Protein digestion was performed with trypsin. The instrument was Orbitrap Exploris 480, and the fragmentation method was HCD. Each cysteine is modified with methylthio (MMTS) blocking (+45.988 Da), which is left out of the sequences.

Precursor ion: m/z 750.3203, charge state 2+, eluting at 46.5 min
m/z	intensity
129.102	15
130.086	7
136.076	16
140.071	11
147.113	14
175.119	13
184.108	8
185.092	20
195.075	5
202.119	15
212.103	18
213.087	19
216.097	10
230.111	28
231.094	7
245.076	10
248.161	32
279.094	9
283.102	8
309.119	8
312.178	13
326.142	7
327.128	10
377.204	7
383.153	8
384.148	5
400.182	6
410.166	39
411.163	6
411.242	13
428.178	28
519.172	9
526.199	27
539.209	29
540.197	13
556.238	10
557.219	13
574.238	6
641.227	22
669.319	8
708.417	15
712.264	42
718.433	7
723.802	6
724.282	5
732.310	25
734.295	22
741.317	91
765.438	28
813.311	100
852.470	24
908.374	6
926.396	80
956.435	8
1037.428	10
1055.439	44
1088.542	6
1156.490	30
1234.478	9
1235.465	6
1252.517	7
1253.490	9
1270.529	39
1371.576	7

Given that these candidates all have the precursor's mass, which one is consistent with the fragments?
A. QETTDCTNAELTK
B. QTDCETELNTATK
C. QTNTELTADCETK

Option C. Matched b and y ions: 3 for A, 5 for B and 13 for C.

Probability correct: 99%
Assigned peaks: 813.311 is y7; 741.317 is p-H2O++; 926.396 is y8; 1055.439 is y9; 712.264 is y6; 1270.529 is y11; 248.161 is y2; 1156.490 is y10; 428.178 is b4-NH3; 230.111 is b2; 526.199 is y4; 641.227 is y5; 213.087 is b2-NH3; 212.103 is b2-H2O; 202.119 is a2; 129.102 is y1-H2O; 147.113 is y1; 557.219 is b5-NH3; 216.097 is TN internal; 327.128 is b3-NH3; 556.238 is b5-H2O; 1037.428 is y9-H2O; 1234.478 is b11-H2O; 669.319 is b6-H2O; 956.435 is b9-H2O; 130.086 is y1-NH3; 377.204 is y3; 1371.576 is y12; 1252.517 is y11-H2O; 1235.465 is b11-NH3